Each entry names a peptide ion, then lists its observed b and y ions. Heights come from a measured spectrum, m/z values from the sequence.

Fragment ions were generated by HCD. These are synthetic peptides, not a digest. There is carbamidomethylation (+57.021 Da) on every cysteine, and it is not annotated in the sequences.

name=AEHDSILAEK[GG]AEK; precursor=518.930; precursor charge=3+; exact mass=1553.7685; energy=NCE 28
mass  Abund  label
147.113  14  y1
201.087  8  b2
276.155  9  y2
295.169  3  y4(2+)
327.148  4  b6(2+)
338.146  4  b3
347.193  20  y3
359.690  6  y5(2+)
383.690  8  b7(2+)
395.209  24  y6(2+)
419.209  4  b8(2+)
451.751  20  y7(2+)
453.173  5  b4
540.205  27  b5
589.330  37  y4
604.799  5  b10(2+)
640.318  3  b11(2+)
653.289  91  b6
677.852  15  y11(2+)
704.839  4  b12(2+)
718.373  56  y5
766.373  37  b7
789.410  100  y6
837.410  15  b8
902.494  16  y7
966.453  5  b9

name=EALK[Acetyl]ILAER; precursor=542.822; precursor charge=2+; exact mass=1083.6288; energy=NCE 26
mass  Abund  label
175.119  7  y1
201.087  14  b2
304.162  12  y2
314.171  4  b3
375.199  44  y3
386.240  17  y6(2+)
442.782  49  y7(2+)
478.300  4  y8(2+)
484.277  13  b4
488.283  72  y4
597.361  7  b5
601.367  100  y5
710.445  3  b6
771.472  38  y6
781.482  1  b7
884.556  16  y7

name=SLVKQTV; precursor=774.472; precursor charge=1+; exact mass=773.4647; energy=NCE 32
mass  Abund  label
118.086  8  y1
201.123  82  b2
300.192  45  b3
347.193  16  y3
428.287  18  b4
475.287  82  y4
556.345  100  b5
574.356  25  y5
657.393  35  b6

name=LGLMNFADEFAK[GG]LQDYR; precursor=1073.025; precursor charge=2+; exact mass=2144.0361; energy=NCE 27
mass  Abund  label
175.119  15  y1
284.197  36  b3
338.182  73  y2
415.237  4  b4
453.209  33  y3
529.280  13  b5
581.268  52  y4
676.349  18  b6
694.352  77  y5
747.386  11  b7
808.889  5  y12(2+)
862.413  19  b8
865.910  27  y13(2+)
931.431  35  y14(2+)
936.490  55  y6
987.973  13  y15(2+)
991.455  10  b9
1007.527  61  y7
1016.483  29  y16(2+)
1138.524  7  b10
1154.595  52  y8
1209.561  7  b11
1283.638  45  y9
1398.665  72  y10
1451.699  27  b12
1469.702  100  y11
1564.783  13  b13
1616.770  42  y12
1692.841  6  b14
1730.813  25  y13
1807.868  9  b15

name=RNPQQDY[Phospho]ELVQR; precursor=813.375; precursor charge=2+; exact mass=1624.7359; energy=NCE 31
mass  Abund  label
175.119  57  y1
271.151  100  b2
303.178  41  y2
402.246  9  y3
496.263  10  b4
515.330  24  y4
556.214  6  b8(2+)
624.321  18  b5
678.303  10  y10(2+)
739.348  84  b6
887.402  76  y6
1002.429  9  y7
1111.420  38  b8
1224.505  29  b9
1323.573  46  b10
1355.599  100  y10
1451.631  28  b11
1469.642  18  y11

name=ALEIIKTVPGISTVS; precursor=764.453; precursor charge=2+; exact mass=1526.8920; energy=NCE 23
mass  Abund  label
185.128  12  b2
205.118  27  y2
306.166  7  y3
314.171  21  b3
393.198  31  y4
427.255  27  b4
483.305  2  b9(2+)
511.816  6  b10(2+)
540.339  21  b5
563.304  2  y6
568.358  100  b11(2+)
611.874  11  b12(2+)
660.356  92  y7
662.398  6  b13(2+)
668.434  3  b6
711.932  4  b14(2+)
759.425  2  y8
769.482  5  b7
860.472  1  y9
868.550  49  b8
965.603  1  b9
988.567  5  y10
1022.624  7  b10
1101.651  4  y11
1135.708  24  b11
1214.735  2  y12
1222.741  5  b12
1323.788  6  b13

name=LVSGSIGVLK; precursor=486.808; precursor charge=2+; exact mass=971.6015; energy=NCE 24
mass  Abund  label
213.160  29  b2
260.197  1  y2
300.192  2  b3
380.732  1  y8(2+)
416.287  1  y4
430.266  2  y9(2+)
616.403  1  y6
673.424  6  y7
760.456  100  y8
859.525  6  y9

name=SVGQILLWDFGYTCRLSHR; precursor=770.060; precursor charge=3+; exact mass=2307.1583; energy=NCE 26
mass  Abund  label
175.119  5  y1
187.108  13  b2
372.188  9  b4
485.272  6  b5
546.772  2  y8(2+)
598.356  2  b6
648.817  14  y10(2+)
706.330  14  y11(2+)
799.370  55  y12(2+)
855.912  54  y13(2+)
912.454  100  y14(2+)
968.996  47  y15(2+)
1033.025  6  y16(2+)
1061.536  76  y17(2+)

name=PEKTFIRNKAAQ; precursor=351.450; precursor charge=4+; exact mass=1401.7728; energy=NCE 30
mass  Abund  label
147.076  85  y1
218.114  19  y2
227.103  100  b2
228.626  9  b4(2+)
266.148  6  y5(2+)
302.160  6  b5(2+)
329.519  11  b8(3+)
344.198  9  y6(2+)
355.198  47  b3
372.217  62  b9(3+)
392.900  6  y10(3+)
395.896  64  b10(3+)
400.741  38  y7(2+)
419.575  38  b11(3+)
436.753  23  b7(2+)
456.245  15  b4
474.275  40  y8(2+)
493.775  77  b8(2+)
524.799  36  y9(2+)
557.822  58  b9(2+)
588.846  9  y10(2+)
593.341  15  b10(2+)

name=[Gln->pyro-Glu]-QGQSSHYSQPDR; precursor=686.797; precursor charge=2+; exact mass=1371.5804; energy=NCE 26
mass  Abund  label
175.119  46  y1
290.146  4  y2
297.119  28  b3
384.151  6  b4
387.199  100  y3
451.709  39  y7(2+)
471.183  1  b5
495.225  23  y8(2+)
515.257  24  y4
538.741  21  y9(2+)
602.289  83  y5
602.771  5  y10(2+)
608.242  54  b6
631.281  2  y11(2+)
765.353  78  y6
771.306  43  b7
858.338  16  b8
902.411  31  y7
986.396  38  b9
989.444  11  y8
1076.476  6  y9
1198.476  19  b11

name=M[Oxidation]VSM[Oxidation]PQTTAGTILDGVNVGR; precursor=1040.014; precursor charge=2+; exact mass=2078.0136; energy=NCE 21
mass  Abund  label
175.119  8  y1
232.140  44  y2
247.111  19  b2
331.209  11  y3
334.143  11  b3
445.252  55  y4
481.179  76  b4
544.320  4  y5
601.342  48  y6
706.290  15  b6
716.369  37  y7
799.928  41  y16(2+)
807.338  15  b7
829.453  58  y8
873.446  28  y17(2+)
908.385  18  b8
916.962  41  y18(2+)
942.537  21  y9
979.422  19  b9
1036.444  6  b10
1043.584  11  y10
1100.606  52  y11
1137.491  9  b11
1171.643  39  y12
1250.576  15  b12
1272.691  28  y13
1363.660  11  b13
1373.738  22  y14
1478.687  15  b14
1501.797  3  y15
1598.850  100  y16
1634.776  13  b16
1745.885  5  y17
1748.819  3  b17
1832.917  5  y18
1847.888  13  b18

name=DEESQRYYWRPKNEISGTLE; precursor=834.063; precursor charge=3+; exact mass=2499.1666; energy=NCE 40
mass  Abund  label
148.060  100  y1
245.077  73  b2
261.145  61  y2
374.119  23  b3
461.151  7  b4
506.246  6  y5
707.313  21  b10(2+)
745.311  21  b6
819.887  20  b12(2+)
876.908  21  b13(2+)
908.374  6  b7
941.429  35  b14(2+)
997.971  9  b15(2+)
1041.487  11  b16(2+)
1069.998  7  b17(2+)
1071.438  11  b8
1257.517  9  b9

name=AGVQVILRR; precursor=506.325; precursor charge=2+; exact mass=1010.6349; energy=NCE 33
mass  Abund  label
129.066  5  b2
175.119  100  y1
228.134  31  b3
356.193  26  b4
392.761  25  y6(2+)
442.295  18  y7(2+)
444.304  8  y3
455.261  16  b5
470.806  19  y8(2+)
557.388  25  y4
568.345  9  b6
656.457  17  y5
784.515  21  y6
837.531  25  b8

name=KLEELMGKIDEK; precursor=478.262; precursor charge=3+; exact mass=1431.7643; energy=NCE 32
mass  Abund  label
147.113  48  y1
242.186  10  b2
276.155  100  y2
316.684  4  y5(2+)
345.195  12  y6(2+)
371.229  10  b3
391.182  35  y3
410.715  10  y7(2+)
467.257  12  y8(2+)
500.271  31  b4
504.266  44  y4
531.779  12  y9(2+)
579.315  35  b10(2+)
596.300  35  y10(2+)
613.356  44  b5
632.361  12  y5
643.837  4  b11(2+)
652.842  40  y11(2+)
689.383  96  y6
744.396  15  b6
801.417  17  b7
820.423  46  y7
929.512  8  b8
933.507  15  y8
1062.550  12  y9
1191.593  4  y10